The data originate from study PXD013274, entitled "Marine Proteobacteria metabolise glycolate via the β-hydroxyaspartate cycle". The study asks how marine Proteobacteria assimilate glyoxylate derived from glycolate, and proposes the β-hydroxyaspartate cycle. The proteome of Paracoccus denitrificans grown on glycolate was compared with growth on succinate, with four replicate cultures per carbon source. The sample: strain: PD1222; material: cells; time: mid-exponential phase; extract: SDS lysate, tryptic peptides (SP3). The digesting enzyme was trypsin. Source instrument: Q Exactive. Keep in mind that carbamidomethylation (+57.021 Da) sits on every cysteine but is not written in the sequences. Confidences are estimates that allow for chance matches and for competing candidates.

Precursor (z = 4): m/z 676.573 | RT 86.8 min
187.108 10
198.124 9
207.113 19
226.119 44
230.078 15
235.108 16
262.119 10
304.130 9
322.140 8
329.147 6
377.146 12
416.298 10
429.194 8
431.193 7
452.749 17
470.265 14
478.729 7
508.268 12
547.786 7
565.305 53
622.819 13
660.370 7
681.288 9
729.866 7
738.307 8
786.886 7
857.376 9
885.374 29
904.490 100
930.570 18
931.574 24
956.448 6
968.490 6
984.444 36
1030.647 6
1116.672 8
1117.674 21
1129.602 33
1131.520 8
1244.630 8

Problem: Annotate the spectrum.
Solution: y3+ 416.30, y5+ 660.37, y7+ 904.49, y7++ 452.75, y9+ 1129.60, y9++ 565.31, y10+ 1244.63, y10++ 622.82, y12++ 729.87, y13++ 786.89, b6+ 681.29, b7+ 738.31, b8+ 885.37, b9+ 984.44, b10+ 1131.52, y8-NH3++ 508.27, a8+ 857.38, a9+ 956.45, int. PQ-CO 198.12, int. PQ 226.12, int. ND 230.08, int. FN 262.12, int. NDV 329.15, int. FND 377.15

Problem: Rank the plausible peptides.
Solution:
1. GDLEEHGFVFNDVDPQPFEDKLR (very strong, 99%)

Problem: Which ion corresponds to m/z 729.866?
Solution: m/z 729.866, ion y12++, the last 12 residues (DVDPQPFEDKLR), charge 2+.

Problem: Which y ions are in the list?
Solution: y3, y5, y7, y9, y10, y12 and y13.

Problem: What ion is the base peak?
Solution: The peak at m/z 904.490 comes from y7+, that is, the last 7 residues (PFEDKLR), charge 1+.